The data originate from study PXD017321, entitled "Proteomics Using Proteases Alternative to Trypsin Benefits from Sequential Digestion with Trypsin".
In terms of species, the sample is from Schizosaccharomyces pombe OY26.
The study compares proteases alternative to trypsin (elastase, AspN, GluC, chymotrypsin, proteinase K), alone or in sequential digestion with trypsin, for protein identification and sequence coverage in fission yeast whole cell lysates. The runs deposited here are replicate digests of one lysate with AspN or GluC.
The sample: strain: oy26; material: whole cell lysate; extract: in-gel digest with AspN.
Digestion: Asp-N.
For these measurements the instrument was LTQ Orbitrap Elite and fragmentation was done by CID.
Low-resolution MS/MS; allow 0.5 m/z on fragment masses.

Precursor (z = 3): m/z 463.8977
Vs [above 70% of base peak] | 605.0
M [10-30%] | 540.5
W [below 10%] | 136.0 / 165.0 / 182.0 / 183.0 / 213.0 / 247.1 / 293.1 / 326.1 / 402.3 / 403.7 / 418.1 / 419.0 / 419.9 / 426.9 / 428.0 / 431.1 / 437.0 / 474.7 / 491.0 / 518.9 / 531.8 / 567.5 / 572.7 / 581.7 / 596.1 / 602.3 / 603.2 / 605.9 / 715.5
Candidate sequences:
  DLQKRYGAFEY | 99%
Formula: C64H92N16O19 | Theoretical neutral mass: 1388.6725 Da | Error: -0.9 ppm | Matched intensity: 74% | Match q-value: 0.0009 | Species: Schizosaccharomyces pombe | Precursor neutral mass: 1388.671 Da | Residues whose order the peaks leave open: D1-G7, A8-F9
Marked peaks: 605.0 = b10 2+, 540.5 = b9 2+, 182.0 = y1, 431.1 = b7 2+, 403.7 = b10 3+